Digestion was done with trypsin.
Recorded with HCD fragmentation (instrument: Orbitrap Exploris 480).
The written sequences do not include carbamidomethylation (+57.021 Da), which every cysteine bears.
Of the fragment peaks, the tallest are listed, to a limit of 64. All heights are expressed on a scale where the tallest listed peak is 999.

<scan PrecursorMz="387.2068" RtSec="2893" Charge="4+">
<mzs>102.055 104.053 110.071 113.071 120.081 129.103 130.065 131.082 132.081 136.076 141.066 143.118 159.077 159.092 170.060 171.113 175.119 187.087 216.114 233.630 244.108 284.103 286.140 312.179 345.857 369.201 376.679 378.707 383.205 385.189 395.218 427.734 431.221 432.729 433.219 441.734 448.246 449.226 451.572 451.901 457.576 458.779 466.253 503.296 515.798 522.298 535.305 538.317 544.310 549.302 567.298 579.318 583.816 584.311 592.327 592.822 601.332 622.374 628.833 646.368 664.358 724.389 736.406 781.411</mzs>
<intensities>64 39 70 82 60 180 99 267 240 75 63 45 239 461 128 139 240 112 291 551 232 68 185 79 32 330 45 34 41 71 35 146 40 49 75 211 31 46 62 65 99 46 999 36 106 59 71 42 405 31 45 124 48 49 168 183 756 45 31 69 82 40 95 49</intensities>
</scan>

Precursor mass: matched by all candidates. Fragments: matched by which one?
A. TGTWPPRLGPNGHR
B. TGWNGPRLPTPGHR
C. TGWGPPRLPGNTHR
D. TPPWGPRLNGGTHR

B, sequence TGWNGPRLPTPGHR. The b and y ions that match come to 4 for A, 13 for B, 5 for C and 3 for D.

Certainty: 99%
Peaks accounted for: y_1 = 175.119 | y_2 = 312.179 | y_3 = 369.201 | y_4 = 466.253 | y_4++ = 233.630 | y_5 = 567.298 | y_6 = 664.358 | y_9++ = 515.798 | y_10++ = 544.310 | y_11++ = 601.332 | b_2 = 159.077 | b_7++ = 385.189 | b_8++ = 441.734 | y_4-NH3 = 449.226 | y_10-H2O++ = 535.305 | y_11-H2O++ = 592.327 | y_11-NH3++ = 592.822 | b_2-H2O = 141.066 | b_7-NH3++ = 376.679 | b_8-H2O++ = 432.729 | b_8-NH3++ = 433.219 | a_2 = 131.082 | internal-GW-CO = 216.114 | internal-GW = 244.108 | imm(H) = 110.071 | imm(W) = 159.092